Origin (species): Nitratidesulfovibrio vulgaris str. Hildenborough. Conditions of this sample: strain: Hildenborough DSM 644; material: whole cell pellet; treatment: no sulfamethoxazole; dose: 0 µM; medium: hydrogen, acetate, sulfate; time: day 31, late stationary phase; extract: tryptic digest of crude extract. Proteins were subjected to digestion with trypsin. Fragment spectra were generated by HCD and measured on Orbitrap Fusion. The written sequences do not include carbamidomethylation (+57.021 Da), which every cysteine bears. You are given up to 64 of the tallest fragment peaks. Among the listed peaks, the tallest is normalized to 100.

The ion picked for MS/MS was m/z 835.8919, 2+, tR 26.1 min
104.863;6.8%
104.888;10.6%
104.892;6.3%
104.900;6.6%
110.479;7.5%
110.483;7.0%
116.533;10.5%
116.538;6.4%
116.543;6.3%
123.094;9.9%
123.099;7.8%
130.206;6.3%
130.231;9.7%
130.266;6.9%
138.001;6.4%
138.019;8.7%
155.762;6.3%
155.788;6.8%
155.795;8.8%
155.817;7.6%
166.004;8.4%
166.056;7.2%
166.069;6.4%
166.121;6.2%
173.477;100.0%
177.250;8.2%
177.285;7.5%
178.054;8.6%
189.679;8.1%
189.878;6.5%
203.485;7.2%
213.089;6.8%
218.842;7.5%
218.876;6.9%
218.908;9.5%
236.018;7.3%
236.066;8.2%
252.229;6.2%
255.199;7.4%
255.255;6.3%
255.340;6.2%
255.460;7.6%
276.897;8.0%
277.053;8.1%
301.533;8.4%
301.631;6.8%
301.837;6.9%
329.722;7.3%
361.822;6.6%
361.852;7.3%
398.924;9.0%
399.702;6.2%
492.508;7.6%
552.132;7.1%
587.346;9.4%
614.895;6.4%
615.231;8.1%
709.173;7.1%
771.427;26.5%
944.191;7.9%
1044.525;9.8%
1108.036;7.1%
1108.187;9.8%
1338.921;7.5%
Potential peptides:
1. VADPDESADPSPTLEK	60%
Annotation: 587.346 = y5 | 771.427 = y7 | 1044.525 = y10